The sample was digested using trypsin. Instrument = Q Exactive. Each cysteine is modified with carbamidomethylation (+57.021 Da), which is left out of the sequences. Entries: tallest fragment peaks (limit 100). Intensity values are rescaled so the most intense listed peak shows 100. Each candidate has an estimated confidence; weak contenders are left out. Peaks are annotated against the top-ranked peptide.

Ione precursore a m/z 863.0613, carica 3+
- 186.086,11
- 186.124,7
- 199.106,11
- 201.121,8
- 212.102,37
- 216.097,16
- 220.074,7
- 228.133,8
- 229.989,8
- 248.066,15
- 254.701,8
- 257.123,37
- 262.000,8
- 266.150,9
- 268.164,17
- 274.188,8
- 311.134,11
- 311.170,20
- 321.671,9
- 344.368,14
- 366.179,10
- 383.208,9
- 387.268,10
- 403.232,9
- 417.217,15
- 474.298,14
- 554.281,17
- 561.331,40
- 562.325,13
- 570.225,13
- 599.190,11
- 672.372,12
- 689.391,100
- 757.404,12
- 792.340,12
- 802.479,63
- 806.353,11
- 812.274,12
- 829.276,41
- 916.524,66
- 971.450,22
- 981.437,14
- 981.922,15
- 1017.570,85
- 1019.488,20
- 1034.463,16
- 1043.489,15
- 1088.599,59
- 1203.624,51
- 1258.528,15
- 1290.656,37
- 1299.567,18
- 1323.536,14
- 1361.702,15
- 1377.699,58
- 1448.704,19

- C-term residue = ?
  Arginine (R)

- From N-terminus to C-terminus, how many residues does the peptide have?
  It has 24 residues.

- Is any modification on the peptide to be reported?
  Yes - oxidation on M5.

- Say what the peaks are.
  y_2 274.188
y_3 387.268
y_4 474.298
y_5 561.331
y_6 689.391
y_7 802.479
y_8 916.524
y_9 1017.570
y_10 1088.599
y_11 1203.624
y_12 1290.656
y_13 1377.699
y_14 1448.704
b_2 248.066
b_5 599.190
b_7 829.276
y_6-NH3 672.372
a_2 220.074
int(SI) 201.121
int(PN) 212.102
int(TN) 216.097
int(NI) 228.133
int(PNV) 311.170

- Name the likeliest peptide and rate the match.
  {"SCFGM(ox)TEPNVASSDATNIQSSIVR": "99%"}

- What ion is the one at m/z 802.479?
  It is y_7 at m/z 802.479: the last 7 residues (IQSSIVR), charge 1+.